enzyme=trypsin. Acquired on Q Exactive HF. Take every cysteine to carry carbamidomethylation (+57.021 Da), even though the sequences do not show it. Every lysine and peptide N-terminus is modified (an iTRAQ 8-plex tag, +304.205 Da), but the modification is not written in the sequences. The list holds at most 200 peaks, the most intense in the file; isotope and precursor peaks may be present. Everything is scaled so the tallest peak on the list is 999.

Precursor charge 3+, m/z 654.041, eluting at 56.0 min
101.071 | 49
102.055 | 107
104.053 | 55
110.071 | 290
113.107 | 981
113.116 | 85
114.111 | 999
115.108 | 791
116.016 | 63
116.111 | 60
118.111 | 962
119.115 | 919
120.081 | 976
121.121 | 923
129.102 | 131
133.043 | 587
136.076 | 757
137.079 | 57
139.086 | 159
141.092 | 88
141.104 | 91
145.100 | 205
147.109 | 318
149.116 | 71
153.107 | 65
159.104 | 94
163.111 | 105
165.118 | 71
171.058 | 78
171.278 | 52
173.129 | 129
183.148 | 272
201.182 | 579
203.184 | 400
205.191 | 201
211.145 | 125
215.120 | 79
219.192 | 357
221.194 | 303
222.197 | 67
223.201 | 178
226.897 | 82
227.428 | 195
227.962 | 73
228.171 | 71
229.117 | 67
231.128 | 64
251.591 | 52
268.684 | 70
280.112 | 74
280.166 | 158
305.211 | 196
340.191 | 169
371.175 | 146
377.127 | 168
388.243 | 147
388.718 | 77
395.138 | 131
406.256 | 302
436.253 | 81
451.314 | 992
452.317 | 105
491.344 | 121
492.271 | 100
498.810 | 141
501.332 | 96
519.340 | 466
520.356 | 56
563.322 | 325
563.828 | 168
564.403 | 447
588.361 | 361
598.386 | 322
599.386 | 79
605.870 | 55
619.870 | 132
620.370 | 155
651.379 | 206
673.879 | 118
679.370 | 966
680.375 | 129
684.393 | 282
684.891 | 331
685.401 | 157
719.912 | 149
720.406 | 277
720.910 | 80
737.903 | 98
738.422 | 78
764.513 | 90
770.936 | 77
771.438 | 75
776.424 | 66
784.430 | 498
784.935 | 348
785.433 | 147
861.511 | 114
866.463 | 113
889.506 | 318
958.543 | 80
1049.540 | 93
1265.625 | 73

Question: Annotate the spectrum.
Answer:
113.107 → tag reporter
113.116 → tag reporter
114.111 → tag reporter
115.108 → tag reporter
116.111 → tag reporter
118.111 → tag reporter
119.115 → tag reporter
121.121 → tag reporter
133.043 → immonium C(cam)
305.211 → whole tag
371.175 → internal LCP
377.127 → internal CFS-H2O
395.138 → internal CFS
406.256 → b1
451.314 → y1
452.317 → y1 isotope
491.344 → a2
501.332 → b2-H2O
519.340 → b2
564.403 → y2
651.379 → a3
679.370 → b3
680.375 → b3 isotope
764.513 → y4
776.424 → b4
861.511 → a5
889.506 → b5
1049.540 → b6
1265.625 → b8-H2O

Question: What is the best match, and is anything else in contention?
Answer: TLCPLCFSILK (confidence 99%)

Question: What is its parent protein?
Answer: Activity-dependent neuroprotector homeobox protein (ADNP, A0A452G9V2), residues 622 to 632.

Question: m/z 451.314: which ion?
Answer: The signal at m/z 451.314 is annotated y1: the last residue (K), charge 1+.

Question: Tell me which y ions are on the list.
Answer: y1, y2 and y4.